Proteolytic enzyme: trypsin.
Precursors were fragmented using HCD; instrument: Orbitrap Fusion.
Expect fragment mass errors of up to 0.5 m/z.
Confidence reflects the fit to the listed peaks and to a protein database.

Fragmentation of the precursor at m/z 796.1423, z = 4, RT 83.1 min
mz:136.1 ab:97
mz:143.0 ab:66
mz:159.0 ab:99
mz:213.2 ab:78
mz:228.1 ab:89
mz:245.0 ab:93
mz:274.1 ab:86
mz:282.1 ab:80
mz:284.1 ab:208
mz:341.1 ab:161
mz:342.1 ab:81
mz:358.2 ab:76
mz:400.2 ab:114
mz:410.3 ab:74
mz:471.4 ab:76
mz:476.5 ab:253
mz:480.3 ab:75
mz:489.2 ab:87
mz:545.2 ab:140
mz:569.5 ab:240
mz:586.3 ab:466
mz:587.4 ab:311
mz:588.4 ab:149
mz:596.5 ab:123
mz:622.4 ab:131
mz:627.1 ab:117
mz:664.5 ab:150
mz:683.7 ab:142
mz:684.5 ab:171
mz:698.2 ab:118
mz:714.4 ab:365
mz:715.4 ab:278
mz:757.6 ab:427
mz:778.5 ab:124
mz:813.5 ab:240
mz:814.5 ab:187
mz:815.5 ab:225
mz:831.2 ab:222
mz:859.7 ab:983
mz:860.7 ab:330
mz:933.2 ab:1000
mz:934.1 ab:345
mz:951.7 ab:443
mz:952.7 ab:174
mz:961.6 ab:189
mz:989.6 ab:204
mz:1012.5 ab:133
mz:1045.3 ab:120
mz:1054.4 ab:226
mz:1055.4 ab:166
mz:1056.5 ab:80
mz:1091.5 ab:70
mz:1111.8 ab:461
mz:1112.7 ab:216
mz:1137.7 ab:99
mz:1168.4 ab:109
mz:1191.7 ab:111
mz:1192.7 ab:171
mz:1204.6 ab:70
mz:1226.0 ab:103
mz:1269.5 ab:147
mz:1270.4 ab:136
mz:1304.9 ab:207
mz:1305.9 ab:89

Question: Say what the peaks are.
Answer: 400.2 is y3; 757.6 is y6; 951.7 is y8; 476.5 is y8^2; 1137.7 is y10; 569.5 is y10^2; 831.2 is y14^2; 859.7 is y15^2; 933.2 is y16^2; 622.4 is y16^3; 989.6 is y17^2; 1054.4 is y18^2; 1111.8 is y19^2; 1168.4 is y20^2; 1226.0 is y21^2; 1269.5 is y22^2; 1304.9 is y23^2; 1204.6 is b12; 284.1 is b3-18; 341.1 is b4-18; 714.4 is b8-18; 274.1 is a3; 627.1 is y11^2 or b7-18; 952.7 is y8 iso1

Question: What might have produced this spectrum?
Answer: {"[Acetyl]-ASTGSQASDIDEIFGFFNDGEPPTKKPRK": 0.99}

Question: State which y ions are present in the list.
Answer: y3, y6, y8, y10, y14, y15, y16, y17, y18, y19, y20, y21, y22 and y23.